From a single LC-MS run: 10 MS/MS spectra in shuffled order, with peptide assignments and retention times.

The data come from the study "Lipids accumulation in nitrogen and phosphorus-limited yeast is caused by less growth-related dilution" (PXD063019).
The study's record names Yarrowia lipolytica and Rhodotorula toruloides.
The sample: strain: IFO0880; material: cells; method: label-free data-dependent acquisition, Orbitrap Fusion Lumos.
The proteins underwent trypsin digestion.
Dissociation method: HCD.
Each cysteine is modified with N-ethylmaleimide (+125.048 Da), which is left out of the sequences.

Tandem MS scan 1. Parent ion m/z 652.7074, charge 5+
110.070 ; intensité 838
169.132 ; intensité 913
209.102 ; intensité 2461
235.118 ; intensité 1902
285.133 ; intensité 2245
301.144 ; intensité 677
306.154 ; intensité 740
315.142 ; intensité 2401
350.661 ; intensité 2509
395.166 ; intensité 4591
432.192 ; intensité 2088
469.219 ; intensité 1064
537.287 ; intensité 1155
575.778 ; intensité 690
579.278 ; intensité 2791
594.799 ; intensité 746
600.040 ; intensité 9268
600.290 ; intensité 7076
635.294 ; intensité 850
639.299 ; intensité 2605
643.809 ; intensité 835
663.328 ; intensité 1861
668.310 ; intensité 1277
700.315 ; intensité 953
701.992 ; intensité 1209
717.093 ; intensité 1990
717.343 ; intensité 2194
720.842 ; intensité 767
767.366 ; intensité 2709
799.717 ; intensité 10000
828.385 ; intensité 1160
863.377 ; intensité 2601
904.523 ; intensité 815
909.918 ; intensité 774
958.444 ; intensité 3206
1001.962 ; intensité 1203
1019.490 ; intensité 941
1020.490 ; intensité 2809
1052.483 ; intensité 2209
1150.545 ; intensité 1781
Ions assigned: 537.287 [y10^2], 594.799 [y11^2], 663.328 [y12^2], 720.842 [y13^2], 828.385 [y15^2], 909.918 [y16^2], 958.444 [y17^2], 639.299 [y17^3], 1001.962 [y18^2], 668.310 [y18^3], 1052.483 [y19^2], 701.992 [y19^3], 1150.545 [y21^2], 767.366 [y21^3], 799.717 [y22^3], 209.102 [b2], 395.166 [b4], 315.142 [b6^2], 700.315 [b7], 350.661 [b7^2], 863.377 [b8], 432.192 [b8^2], 235.118 [int PH], 306.154 [int PHA], 469.219 [int PHAY], 110.070 [imm H]
Interpretation: AHADPHAYPPVTSPYSQDHDAGMAAPRPFR (confidence 99%)
Recorded at 46.2 min

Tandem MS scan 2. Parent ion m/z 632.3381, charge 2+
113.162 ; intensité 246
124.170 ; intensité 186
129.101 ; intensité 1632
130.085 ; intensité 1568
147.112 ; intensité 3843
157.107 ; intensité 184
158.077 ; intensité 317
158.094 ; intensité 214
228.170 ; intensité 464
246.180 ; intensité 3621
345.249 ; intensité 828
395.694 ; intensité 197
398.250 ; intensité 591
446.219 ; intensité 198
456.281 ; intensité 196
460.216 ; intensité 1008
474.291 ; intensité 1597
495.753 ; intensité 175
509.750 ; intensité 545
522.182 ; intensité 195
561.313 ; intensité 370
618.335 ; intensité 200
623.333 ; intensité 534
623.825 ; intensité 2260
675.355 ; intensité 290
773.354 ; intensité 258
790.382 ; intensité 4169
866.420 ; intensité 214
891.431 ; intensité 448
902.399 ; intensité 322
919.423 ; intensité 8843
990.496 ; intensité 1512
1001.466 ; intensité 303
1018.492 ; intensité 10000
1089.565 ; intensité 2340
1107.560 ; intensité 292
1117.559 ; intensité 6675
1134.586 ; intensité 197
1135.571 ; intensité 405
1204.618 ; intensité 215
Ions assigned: 147.112 [y1], 246.180 [y2], 345.249 [y3], 474.291 [y4], 866.420 [y8], 1107.560 [y10], 398.250 [b3], 561.313 [b4], 618.335 [b5], 675.355 [b6], 790.382 [b7], 395.694 [b7^2], 919.423 [b8], 460.216 [b8^2], 1018.492 [b9], 509.750 [b9^2], 1117.559 [b10], 129.101 [y1-H2O], 130.085 [y1-NH3], 228.170 [y2-H2O], 456.281 [y4-H2O], 773.354 [b7-NH3], 902.399 [b8-NH3], 1001.466 [b9-NH3], 891.431 [a8], 990.496 [a9], 1089.565 [a10], 623.333 [precursor-H2O^2], 623.825 [precursor-NH3^2]
Interpretation: RIQYGGDEVVK (confidence 99%)
Recorded at 28.3 min

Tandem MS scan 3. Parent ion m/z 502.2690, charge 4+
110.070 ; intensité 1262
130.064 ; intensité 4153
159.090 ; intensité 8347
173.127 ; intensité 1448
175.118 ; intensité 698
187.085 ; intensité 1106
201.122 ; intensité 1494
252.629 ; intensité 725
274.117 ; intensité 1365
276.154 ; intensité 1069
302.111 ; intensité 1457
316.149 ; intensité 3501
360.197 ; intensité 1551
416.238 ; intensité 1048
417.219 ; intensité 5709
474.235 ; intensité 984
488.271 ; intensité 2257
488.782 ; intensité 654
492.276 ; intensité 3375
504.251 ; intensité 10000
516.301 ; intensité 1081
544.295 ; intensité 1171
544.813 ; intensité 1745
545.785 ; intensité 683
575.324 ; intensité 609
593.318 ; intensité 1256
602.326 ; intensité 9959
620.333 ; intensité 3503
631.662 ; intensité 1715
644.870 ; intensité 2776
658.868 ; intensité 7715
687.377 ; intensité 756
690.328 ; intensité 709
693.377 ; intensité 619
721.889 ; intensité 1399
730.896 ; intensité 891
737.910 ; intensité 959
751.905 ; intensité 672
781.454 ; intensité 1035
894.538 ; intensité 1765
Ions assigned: 175.118 [y1], 360.197 [y3], 417.219 [y4], 504.251 [y5], 252.629 [y5^2], 690.328 [y6], 593.318 [y16^3], 631.662 [y17^3], 781.454 [b7], 894.538 [b8], 516.301 [b9^2], 544.813 [b10^2], 602.326 [b11^2], 658.868 [b12^2], 751.905 [b13^2], 201.122 [a2], 274.117 [int WS], 110.070 [imm H], 159.090 [imm W]
Interpretation: LDVRPSLLHGDLWSGNAR (confidence 99%)
Recorded at 64.4 min

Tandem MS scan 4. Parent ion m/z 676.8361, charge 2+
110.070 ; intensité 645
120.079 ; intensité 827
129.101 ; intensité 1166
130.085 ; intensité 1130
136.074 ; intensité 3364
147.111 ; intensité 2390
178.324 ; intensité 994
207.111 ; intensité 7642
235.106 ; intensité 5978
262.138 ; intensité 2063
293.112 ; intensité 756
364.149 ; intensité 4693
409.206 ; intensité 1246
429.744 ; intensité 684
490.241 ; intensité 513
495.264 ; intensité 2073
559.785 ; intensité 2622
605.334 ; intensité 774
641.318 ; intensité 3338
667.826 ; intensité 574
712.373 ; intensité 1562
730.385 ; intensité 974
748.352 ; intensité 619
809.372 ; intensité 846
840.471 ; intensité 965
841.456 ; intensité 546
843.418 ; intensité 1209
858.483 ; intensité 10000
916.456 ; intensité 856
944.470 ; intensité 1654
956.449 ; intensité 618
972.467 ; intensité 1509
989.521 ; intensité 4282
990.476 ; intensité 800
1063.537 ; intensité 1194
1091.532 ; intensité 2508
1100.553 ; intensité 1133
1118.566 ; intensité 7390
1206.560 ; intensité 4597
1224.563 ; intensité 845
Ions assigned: 147.111 [y1], 262.138 [y2], 409.206 [y3], 605.334 [y5], 858.483 [y7], 429.744 [y7^2], 989.521 [y8], 495.264 [y8^2], 1118.566 [y9], 559.785 [y9^2], 641.318 [y10^2], 235.106 [b2], 364.149 [b3], 748.352 [b6], 944.470 [b8], 1091.532 [b9], 1206.560 [b10], 129.101 [y1-H2O], 130.085 [y1-NH3], 840.471 [y7-H2O], 841.456 [y7-NH3], 1100.553 [y9-H2O], 207.111 [a2], 1063.537 [a9], 667.826 [precursor-H2O^2], 293.112 [int YE], 712.373 [int PRPVFD], 120.079 [imm F], 136.074 [imm Y]
Interpretation: AYEMPRPVFDK (confidence 99%)
Recorded at 48.7 min

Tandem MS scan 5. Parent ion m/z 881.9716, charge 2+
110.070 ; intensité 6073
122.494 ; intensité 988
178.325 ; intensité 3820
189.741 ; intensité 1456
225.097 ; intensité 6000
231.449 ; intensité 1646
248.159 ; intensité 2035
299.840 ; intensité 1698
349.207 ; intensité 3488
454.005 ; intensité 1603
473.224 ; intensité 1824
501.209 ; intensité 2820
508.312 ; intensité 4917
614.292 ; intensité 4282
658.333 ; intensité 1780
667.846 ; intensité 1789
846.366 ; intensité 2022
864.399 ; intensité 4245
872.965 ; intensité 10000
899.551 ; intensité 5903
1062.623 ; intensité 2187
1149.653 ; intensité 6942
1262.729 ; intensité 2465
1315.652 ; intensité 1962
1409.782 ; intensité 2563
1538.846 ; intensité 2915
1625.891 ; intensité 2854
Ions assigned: 248.159 [y2], 349.207 [y3], 899.551 [y8], 1062.623 [y9], 1149.653 [y10], 1262.729 [y11], 1409.782 [y12], 1538.846 [y13], 1625.891 [y14], 225.097 [b2], 501.209 [b4], 614.292 [b5], 864.399 [b7], 1315.652 [b11], 658.333 [b11^2], 846.366 [b7-H2O], 872.965 [precursor-H2O^2], 110.070 [imm H]
Interpretation: HSEFISYPIQLVTTK (confidence 99%)
Recorded at 74.3 min

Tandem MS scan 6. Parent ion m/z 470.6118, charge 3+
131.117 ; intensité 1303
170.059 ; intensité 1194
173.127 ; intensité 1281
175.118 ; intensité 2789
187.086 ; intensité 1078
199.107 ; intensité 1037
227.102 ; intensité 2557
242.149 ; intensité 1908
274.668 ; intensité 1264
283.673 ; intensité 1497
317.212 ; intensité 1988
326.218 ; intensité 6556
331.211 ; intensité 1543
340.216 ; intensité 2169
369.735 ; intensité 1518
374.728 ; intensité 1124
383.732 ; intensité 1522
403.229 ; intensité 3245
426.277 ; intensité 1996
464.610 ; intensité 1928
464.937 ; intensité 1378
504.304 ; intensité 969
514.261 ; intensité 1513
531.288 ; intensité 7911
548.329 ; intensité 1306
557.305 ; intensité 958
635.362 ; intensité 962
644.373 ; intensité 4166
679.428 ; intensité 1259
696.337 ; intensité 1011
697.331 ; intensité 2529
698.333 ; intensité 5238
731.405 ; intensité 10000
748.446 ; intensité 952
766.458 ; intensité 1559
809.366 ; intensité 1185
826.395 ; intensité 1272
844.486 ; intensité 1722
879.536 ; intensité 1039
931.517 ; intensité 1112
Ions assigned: 175.118 [y1], 403.229 [y3], 531.288 [y4], 644.373 [y5], 731.405 [y6], 844.486 [y7], 931.517 [y8], 283.673 [b5^2], 679.428 [b6], 340.216 [b6^2], 766.458 [b7], 383.732 [b7^2], 879.536 [b8], 504.304 [b9^2], 514.261 [y4-NH3], 548.329 [b5-H2O], 274.668 [b5-H2O^2], 331.211 [b6-H2O^2], 748.446 [b7-H2O], 374.728 [b7-H2O^2], 464.610 [precursor-H2O^3], 464.937 [precursor-NH3^3], 242.149 [int IQ]
Interpretation: RKPPSISIQLDR (confidence 99%)
Recorded at 39.6 min

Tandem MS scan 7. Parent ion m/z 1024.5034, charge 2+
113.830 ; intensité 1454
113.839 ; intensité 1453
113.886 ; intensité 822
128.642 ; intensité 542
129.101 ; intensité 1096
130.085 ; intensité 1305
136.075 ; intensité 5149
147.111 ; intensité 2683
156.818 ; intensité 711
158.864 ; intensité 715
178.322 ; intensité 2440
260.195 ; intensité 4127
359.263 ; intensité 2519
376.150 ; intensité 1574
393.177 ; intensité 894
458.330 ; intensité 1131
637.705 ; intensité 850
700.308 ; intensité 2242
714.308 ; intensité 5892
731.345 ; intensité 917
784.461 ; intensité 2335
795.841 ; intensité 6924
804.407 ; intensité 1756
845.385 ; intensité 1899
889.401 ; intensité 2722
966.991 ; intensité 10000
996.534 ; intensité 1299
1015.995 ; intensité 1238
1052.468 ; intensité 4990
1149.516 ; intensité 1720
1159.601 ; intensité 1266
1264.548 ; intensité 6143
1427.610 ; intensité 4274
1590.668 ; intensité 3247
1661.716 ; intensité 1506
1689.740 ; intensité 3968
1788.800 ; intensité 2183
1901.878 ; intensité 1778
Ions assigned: 147.111 [y1], 260.195 [y2], 359.263 [y3], 458.330 [y4], 784.461 [y6], 996.534 [y8], 1159.601 [y9], 804.407 [y12^2], 966.991 [y15^2], 889.401 [b7], 1052.468 [b8], 1149.516 [b9], 1264.548 [b10], 1427.610 [b11], 714.308 [b11^2], 1590.668 [b12], 795.841 [b12^2], 1689.740 [b13], 845.385 [b13^2], 1788.800 [b14], 1901.878 [b15], 129.101 [y1-H2O], 130.085 [y1-NH3], 1015.995 [precursor-NH3^2], 376.150 [int YPD], 136.075 [imm Y]
Interpretation: DLPDRYEYPDYYVVIK (confidence 99%)
Recorded at 69.1 min

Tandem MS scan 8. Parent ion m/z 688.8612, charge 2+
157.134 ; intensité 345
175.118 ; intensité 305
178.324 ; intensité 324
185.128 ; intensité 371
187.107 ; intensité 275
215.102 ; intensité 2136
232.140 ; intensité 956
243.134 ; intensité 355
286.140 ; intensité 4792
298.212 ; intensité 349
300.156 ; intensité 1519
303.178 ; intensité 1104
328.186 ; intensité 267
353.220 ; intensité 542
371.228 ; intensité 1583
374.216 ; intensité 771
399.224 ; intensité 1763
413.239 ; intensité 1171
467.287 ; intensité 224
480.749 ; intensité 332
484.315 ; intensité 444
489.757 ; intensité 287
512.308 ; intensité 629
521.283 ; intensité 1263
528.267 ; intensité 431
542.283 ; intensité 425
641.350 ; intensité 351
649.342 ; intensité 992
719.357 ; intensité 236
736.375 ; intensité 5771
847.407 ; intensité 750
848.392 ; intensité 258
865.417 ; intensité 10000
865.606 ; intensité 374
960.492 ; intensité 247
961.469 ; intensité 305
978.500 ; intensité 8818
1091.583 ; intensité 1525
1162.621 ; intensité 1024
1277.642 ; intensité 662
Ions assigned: 175.118 [y1], 232.140 [y2], 303.178 [y3], 374.216 [y4], 521.283 [y5], 649.342 [y6], 736.375 [y7], 865.417 [y8], 978.500 [y9], 489.757 [y9^2], 1091.583 [y10], 1162.621 [y11], 1277.642 [y12], 215.102 [b2], 286.140 [b3], 399.224 [b4], 512.308 [b5], 641.350 [b6], 847.407 [y8-H2O], 848.392 [y8-NH3], 960.492 [y9-H2O], 961.469 [y9-NH3], 480.749 [y9-H2O^2], 187.107 [a2], 371.228 [a4], 484.315 [a5], 157.134 [int AL-CO], 185.128 [int AL], 243.134 [int LE], 298.212 [int ALL], 300.156 [int DAL], 413.239 [int DALL]
Interpretation: VDALLESQFAAGR (confidence 99%)
Recorded at 59.8 min

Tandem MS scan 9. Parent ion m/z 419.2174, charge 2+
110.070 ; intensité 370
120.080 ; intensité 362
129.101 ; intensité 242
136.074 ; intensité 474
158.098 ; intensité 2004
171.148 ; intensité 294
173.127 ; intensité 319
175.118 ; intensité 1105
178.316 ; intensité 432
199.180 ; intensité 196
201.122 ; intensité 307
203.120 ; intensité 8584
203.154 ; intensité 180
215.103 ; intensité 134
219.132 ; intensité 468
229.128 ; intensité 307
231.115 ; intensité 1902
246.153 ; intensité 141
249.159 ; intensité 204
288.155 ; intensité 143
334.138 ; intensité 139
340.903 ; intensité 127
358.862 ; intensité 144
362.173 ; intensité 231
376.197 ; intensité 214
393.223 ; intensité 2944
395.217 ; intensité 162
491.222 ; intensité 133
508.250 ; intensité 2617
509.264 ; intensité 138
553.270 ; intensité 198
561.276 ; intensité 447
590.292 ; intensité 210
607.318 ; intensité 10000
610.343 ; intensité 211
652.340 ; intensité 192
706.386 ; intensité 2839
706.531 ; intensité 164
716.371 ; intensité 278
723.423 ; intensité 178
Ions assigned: 175.118 [y1], 246.153 [y2], 393.223 [y3], 508.250 [y4], 607.318 [y5], 706.386 [y6], 231.115 [b2], 229.128 [y2-NH3], 376.197 [y3-NH3], 491.222 [y4-NH3], 590.292 [y5-NH3], 203.120 [a2], 215.103 [int VD], 334.138 [int DFA], 362.173 [int VDF], 120.080 [imm F]
Interpretation: MVVDFAR (confidence 99%)
Recorded at 47.0 min

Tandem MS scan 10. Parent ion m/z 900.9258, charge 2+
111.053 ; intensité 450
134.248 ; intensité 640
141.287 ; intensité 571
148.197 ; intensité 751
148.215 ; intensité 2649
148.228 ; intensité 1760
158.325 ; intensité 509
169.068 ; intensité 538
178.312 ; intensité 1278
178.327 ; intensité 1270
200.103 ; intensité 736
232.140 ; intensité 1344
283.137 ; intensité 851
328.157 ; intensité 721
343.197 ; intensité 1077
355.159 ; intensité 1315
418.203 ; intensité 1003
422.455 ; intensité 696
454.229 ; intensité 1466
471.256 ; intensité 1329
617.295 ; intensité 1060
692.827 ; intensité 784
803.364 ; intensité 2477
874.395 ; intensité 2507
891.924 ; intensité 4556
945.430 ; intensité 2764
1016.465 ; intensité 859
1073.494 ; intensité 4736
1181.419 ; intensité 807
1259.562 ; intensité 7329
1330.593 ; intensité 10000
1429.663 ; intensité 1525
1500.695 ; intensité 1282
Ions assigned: 232.140 [y2], 418.203 [y4], 617.295 [y6], 803.364 [y8], 874.395 [y9], 945.430 [y10], 1016.465 [y11], 1073.494 [y12], 1259.562 [y14], 1330.593 [y15], 1429.663 [y16], 1500.695 [y17], 200.103 [b2], 471.256 [b5], 283.137 [b3-H2O], 355.159 [b4-NH3], 454.229 [b5-NH3], 891.924 [precursor-H2O^2], 343.197 [int ATAV]
Interpretation: QATAVAGEGAAAGEAQGEGR (confidence 99%)
Recorded at 26.4 min